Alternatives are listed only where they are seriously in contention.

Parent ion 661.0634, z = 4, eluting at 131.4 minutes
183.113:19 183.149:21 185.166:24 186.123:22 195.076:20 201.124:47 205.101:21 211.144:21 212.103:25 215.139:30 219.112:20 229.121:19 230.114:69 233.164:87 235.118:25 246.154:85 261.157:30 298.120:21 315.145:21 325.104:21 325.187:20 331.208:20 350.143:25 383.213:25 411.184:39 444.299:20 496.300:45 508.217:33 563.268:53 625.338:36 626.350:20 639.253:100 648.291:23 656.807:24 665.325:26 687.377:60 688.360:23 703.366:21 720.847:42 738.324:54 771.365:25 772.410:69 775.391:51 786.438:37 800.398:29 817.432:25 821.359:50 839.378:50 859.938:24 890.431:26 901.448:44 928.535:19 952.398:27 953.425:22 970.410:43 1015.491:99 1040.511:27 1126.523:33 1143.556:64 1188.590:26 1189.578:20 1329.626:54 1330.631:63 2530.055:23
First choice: PHDTGMVTMITQWQNEFELHAR
Chance of being right: 99%
Theoretical neutral mass: 2640.2213 Da
Error: +1.2 ppm
Share of listed intensity explained: 64%
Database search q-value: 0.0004
Source protein: Formate-dependent phosphoribosylglycinamide formyltransferase (purT, Q1LMC7)
Protein's organism: Cupriavidus metallidurans
Observed mass: 2640.224 Da
Stretches of unproven order: P1-H2, T4-G5, I10-Q12, A21-R22
Annotated peaks: 639.253 b6, 1015.491 y8, 246.154 y2, 772.410 y6, 230.114 TQ internal, 1143.556 y9, 1330.631 y10 isotope, 738.324 b7, 1329.626 y10, 563.268 y9-H2O++, 821.359 b8-H2O, 839.378 b8, 201.124 VT internal, 496.300 y4, 901.448 y7, 970.410 b9, 720.847 y11-NH3++, 411.184 b8-H2O++, 625.338 y5, 508.217 b5, 1126.523 y9-NH3, 215.139 IT internal, 952.398 b9-H2O, 665.325 y10++, 771.365 y12-NH3++, 235.118 b2, 350.143 b3, 383.213 y3, 212.103 TQ-H2O internal, 656.807 b12++, 648.291 b12-NH3++, 315.145 QW internal, 183.113 VT-H2O internal

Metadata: Source organism: Cupriavidus metallidurans CH34. Sample conditions: medium: Tris-buffered mineral salt medium with sodium gluconate. Protease used: trypsin. Setup: Orbitrap Exploris 480, HCD.